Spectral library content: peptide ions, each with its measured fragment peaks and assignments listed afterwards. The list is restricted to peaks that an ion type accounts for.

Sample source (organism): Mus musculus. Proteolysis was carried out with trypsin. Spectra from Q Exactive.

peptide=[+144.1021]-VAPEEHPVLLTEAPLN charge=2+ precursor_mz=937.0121
110.071 <35> (H immonium);
133.061 <16> (y1);
145.108 <42> (intact tag);
216.182 <19> (a1);
229.118 <12> (y2-NH3);
244.177 <28> (b1);
246.144 <28> (y2);
310.212 <27> (PVL internal);
315.214 <28> (b2);
326.170 <15> (y3-NH3);
343.197 <62> (y3);
356.145 <18> (PEE internal);
414.233 <12> (y4);
493.204 <24> (PEEH internal);
502.270 <79> (b8²⁺);
541.310 <28> (b4);
558.812 <68> (b9²⁺);
615.353 <14> (b10²⁺);
642.358 <13> (a5);
656.873 <21> (b11-H2O²⁺);
670.353 <95> (b5);
689.324 <11> (PEEHPV internal);
779.417 <46> (a6);
807.412 <100> (b6);
904.466 <17> (b7);
975.534 <16> (a8);
1003.532 <21> (b8);
1088.622 <10> (a9);
1116.621 <19> (b9);
1229.697 <9> (b10)
Match confidence: secure, 99%